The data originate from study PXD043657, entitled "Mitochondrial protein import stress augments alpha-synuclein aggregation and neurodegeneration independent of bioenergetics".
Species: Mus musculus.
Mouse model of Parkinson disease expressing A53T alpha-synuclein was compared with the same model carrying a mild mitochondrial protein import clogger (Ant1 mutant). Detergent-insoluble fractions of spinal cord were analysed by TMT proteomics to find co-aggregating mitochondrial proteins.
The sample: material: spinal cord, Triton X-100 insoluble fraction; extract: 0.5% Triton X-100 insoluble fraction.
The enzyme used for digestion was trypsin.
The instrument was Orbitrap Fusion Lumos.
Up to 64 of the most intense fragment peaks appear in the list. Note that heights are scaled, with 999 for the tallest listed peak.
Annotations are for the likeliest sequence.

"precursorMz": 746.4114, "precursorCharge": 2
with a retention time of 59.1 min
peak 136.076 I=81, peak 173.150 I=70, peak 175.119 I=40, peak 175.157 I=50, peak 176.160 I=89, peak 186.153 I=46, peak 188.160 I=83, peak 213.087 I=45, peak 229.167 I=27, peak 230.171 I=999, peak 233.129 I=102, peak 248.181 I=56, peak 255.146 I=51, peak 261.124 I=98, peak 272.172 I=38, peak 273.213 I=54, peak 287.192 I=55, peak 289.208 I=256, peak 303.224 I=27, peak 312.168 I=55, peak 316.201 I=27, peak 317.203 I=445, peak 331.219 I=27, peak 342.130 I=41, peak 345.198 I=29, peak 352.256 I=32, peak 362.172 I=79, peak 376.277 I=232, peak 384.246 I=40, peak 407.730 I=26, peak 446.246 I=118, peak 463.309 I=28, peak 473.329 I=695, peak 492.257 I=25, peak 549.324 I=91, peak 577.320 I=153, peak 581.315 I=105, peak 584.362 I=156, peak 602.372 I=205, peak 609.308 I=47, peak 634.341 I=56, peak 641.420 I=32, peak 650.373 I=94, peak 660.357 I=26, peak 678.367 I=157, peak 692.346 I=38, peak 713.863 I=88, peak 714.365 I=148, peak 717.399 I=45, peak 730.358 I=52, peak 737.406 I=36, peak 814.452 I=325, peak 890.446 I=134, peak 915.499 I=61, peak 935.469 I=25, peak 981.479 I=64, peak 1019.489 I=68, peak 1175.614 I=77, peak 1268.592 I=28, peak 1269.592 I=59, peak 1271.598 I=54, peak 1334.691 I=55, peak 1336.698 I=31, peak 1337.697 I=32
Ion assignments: 376.277 = y1 +K[TMT6plex], 473.329 = y2 +P, 602.372 = y3 +E, 717.399 = y4 +D, 814.452 = y5 +P, 407.730 = y5(2+), 915.499 = y6 +T, 1175.614 = y8 +PY, 317.203 = b1 +[TMT6plex]-S, 577.320 = b3 +PY, 678.367 = b4 +T, 890.446 = b6 +PD, 1019.489 = b7 +E, 584.362 = y3-H2O, 660.357 = b4-H2O, 289.208 = a1, 549.324 = a3, 650.373 = a4, 737.406 = prec-H2O(2+), 213.087 = int PD, 233.129 = int PY-CO, 261.124 = int PY, 342.130 = int PDE, 362.172 = int PYT, 136.076 = imm(Y), 230.171 = whole tag
Call: [TMT6plex]-SPYTPDEPK[TMT6plex] (near certain, 99%)
Formula: C62[13C]8H108N12[15N]2O21
Calculated monoisotopic mass: 1490.8023 Da
Cleavages seen: 7 of 8
Source protein: Amyloid-beta A4 precursor protein-binding family A member 1 (Apba1, B2RUJ5)
Species: Mus musculus
Observed mass: 1490.808 Da